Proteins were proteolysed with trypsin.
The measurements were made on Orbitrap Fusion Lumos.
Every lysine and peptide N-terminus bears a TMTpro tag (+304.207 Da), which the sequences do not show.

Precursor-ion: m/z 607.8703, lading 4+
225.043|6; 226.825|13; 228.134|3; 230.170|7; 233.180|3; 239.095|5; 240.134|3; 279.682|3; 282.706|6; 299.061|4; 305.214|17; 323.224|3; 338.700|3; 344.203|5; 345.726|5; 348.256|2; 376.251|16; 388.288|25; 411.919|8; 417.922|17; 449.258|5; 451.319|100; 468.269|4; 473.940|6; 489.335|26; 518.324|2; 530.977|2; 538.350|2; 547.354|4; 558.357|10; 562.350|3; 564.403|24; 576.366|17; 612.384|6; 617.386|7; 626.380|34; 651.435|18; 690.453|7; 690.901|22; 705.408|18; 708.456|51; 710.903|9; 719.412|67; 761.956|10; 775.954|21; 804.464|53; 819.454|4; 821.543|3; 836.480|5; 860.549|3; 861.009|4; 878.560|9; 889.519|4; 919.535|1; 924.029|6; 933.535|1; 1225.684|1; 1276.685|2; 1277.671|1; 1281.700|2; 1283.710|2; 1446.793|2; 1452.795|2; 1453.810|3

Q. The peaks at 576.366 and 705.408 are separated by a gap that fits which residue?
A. They sit 129.042 apart, and that matches glutamate (E) (residue mass 129.043).

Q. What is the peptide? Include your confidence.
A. ALSENKEGLGLGSLK
Posterior probability: 99%

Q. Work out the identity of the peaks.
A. 228.134 [int. GLG], 282.706 [y(2)++], 305.214 [tag ion], 345.726 [y(4)-H2O++], 348.256 [a(1)+], 376.251 [b(1)+], 451.319 [y(1)+], 489.335 [b(2)+], 547.354 [int. NK], 558.357 [b(3)-H2O+], 562.350 [int. KE], 564.403 [y(2)+], 576.366 [b(3)+], 626.380 [b(6)++], 651.435 [y(3)+], 690.901 [b(7)++], 705.408 [b(4)+], 708.456 [y(4)+], 710.903 [b(8)-NH3++], 719.412 [b(8)++], 775.954 [b(9)++], 804.464 [b(10)++], 819.454 [b(5)+], 821.543 [y(5)+], 860.549 [y(6)-H2O+], 861.009 [b(11)++], 878.560 [y(6)+], 889.519 [b(12)++], 924.029 [b(13)-H2O++]

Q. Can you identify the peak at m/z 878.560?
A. m/z 878.560 is labelled y(6)+, which refers to the last 6 residues (GLGSLK), charge 1+.

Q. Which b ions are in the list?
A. b1, b2, b3, b4, b5, b6, b7, b8, b9, b10, b11 and b12.